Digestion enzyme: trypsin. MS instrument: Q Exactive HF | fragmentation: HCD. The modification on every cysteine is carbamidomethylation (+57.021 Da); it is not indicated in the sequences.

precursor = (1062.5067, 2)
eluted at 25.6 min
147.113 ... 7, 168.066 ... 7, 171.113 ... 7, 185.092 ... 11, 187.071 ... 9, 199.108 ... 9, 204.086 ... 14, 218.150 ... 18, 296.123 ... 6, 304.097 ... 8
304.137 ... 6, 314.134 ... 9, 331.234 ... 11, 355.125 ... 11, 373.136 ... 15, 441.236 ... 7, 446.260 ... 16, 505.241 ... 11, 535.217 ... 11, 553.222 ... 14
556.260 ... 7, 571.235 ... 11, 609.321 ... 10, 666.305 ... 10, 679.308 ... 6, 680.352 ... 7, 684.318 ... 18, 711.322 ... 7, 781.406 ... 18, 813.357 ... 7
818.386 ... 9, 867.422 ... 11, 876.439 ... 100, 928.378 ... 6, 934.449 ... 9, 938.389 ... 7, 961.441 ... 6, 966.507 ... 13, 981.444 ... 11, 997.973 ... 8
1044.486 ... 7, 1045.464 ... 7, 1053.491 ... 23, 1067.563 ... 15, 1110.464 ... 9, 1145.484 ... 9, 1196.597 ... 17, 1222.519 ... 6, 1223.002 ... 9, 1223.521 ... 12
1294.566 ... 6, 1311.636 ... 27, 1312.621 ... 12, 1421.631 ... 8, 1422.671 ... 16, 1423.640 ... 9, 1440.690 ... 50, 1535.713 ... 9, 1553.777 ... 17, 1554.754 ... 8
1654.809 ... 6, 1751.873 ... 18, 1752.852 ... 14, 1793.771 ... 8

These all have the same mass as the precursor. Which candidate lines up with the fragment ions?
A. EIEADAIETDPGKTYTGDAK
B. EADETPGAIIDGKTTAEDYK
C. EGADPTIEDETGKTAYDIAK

Answer: C (EGADPTIEDETGKTAYDIAK).

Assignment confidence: 0.99
Identified fragments: 147.113 is y1 | 218.150 is y2 | 331.234 is y3 | 446.260 is y4 | 609.321 is y5 | 680.352 is y6 | 781.406 is y7 | 966.507 is y9 | 1067.563 is y10 | 1196.597 is y11 | 1311.636 is y12 | 1440.690 is y13 | 1553.777 is y14 | 1654.809 is y15 | 1751.873 is y16 | 876.439 is y16++ | 997.973 is y19++ | 187.071 is b2 | 373.136 is b4 | 571.235 is b6 | 684.318 is b7 | 813.357 is b8 | 928.378 is b9 | 1793.771 is b17 | 1422.671 is y13-H2O | 1423.640 is y13-NH3 | 867.422 is y16-H2O++ | 355.125 is b4-H2O | 553.222 is b6-H2O | 666.305 is b7-H2O | 1053.491 is precursor-H2O++ | 171.113 is internal-PT-CO | 199.108 is internal-PT | 296.123 is internal-DPT-H2O | 314.134 is internal-DPT | 441.236 is internal-PTIE | 556.260 is internal-PTIED